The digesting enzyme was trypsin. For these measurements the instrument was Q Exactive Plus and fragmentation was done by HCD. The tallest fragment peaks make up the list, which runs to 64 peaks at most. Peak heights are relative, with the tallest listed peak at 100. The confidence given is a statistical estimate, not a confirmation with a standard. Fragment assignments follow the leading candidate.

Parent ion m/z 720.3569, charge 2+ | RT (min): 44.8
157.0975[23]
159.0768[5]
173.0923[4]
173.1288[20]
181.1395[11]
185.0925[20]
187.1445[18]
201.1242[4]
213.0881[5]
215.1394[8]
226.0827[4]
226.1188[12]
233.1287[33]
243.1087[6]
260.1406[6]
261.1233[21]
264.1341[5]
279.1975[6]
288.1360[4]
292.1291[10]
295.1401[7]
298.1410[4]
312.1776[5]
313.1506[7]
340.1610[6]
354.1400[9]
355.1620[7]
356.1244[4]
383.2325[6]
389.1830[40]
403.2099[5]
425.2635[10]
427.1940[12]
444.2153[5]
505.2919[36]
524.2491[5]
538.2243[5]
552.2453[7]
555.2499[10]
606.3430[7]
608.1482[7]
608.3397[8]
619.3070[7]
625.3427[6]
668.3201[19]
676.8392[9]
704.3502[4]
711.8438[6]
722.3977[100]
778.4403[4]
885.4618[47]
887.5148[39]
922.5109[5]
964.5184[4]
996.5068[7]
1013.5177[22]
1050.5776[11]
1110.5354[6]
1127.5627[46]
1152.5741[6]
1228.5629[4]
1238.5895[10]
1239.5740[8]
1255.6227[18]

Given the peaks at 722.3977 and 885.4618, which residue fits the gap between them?
The observed gap, 163.0641, agrees with the residue mass of tyrosine (Y), 163.0633.

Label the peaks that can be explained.
181.1395 (y1 +R[Label:13C(6)]); 312.1776 (y2 +M); 425.2635 (y3 +L); 625.3427 (y5 +AE); 722.3977 (y6 +P); 885.4618 (y7 +Y); 1013.5177 (y8 +Q); 1127.5627 (y9 +N); 1255.6227 (y10 +Q); 676.8392 (y11²⁺ +P); 185.0925 (b2 +SP); 313.1506 (b3 +Q); 427.1940 (b4 +N); 555.2499 (b5 +Q); 1238.5895 (y10-NH3); 619.3070 (y10-H2O²⁺); 668.3201 (y11-NH3²⁺); 295.1401 (b3-H2O); 538.2243 (b5-NH3); 157.0975 (a2); 711.8438 (prec-NH3²⁺); 226.1188 (internal-PQ); 233.1287 (internal-YP-CO); 243.1087 (internal-QN); 261.1233 (internal-YP); 264.1341 (internal-QY-CO); 292.1291 (internal-QY); 298.1410 (internal-PAE); 340.1610 (internal-PQN); 389.1830 (internal-QYP)

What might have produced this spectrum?
SPQNQYPAELMR[Label:13C(6)] [confident, 99%]

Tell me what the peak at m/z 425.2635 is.
The peak at m/z 425.2635 is assigned to y3, which represents the last 3 residues (LMR), charge 1+.